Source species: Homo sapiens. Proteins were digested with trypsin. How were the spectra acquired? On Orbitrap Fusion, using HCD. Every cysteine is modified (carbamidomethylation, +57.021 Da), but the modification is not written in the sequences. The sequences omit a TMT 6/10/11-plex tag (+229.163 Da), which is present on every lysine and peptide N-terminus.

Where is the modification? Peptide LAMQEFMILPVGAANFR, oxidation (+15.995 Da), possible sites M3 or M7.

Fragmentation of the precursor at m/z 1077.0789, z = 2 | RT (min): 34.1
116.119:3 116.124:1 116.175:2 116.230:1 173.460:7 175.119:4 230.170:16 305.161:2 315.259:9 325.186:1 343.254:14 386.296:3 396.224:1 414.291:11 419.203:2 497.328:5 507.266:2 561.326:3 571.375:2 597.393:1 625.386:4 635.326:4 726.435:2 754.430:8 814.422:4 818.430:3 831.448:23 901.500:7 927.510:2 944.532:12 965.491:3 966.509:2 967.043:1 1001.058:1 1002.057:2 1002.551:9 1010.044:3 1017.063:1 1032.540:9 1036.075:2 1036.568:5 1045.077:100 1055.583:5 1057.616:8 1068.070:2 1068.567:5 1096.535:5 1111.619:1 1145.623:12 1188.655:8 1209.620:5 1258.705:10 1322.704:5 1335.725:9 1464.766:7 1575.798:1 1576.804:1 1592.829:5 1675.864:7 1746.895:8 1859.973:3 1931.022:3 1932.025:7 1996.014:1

M3 carries the modification: LAM(+15.99)QEFMILPVGAANFR. y11 at 1188.655, y12 at 1335.725 and y13 at 1464.766 will fit M3 but will not fit M7.

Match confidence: 99%
Annotated peaks: [(175.119, "y1"), (230.170, "cleaved tag"), (305.161, "y2-17"), (315.259, "a1"), (325.186, "internal PVGA"), (343.254, "b1"), (386.296, "a2"), (396.224, "internal PVGAA"), (414.291, "b2"), (419.203, "y3-17"), (497.328, "b3-64"), (507.266, "y4"), (561.326, "b3"), (625.386, "b4-64"), (635.326, "y6"), (754.430, "b5-64"), (814.422, "y8-17"), (818.430, "b5"), (831.448, "y8"), (901.500, "b6-64"), (927.510, "y9-17"), (944.532, "y9"), (965.491, "b6"), (1032.540, "b7-64"), (1045.077, "p-64(2+)"), (1057.616, "y10"), (1068.070, "p-18(2+)"), (1068.567, "p-17(2+)"), (1096.535, "b7"), (1145.623, "b8-64"), (1188.655, "y11"), (1209.620, "b8"), (1258.705, "b9-64"), (1322.704, "b9"), (1335.725, "y12"), (1464.766, "y13"), (1575.798, "y14-17"), (1576.804, "y14-17 M+1"), (1592.829, "y14"), (1675.864, "y15-64"), (1746.895, "y16-64")]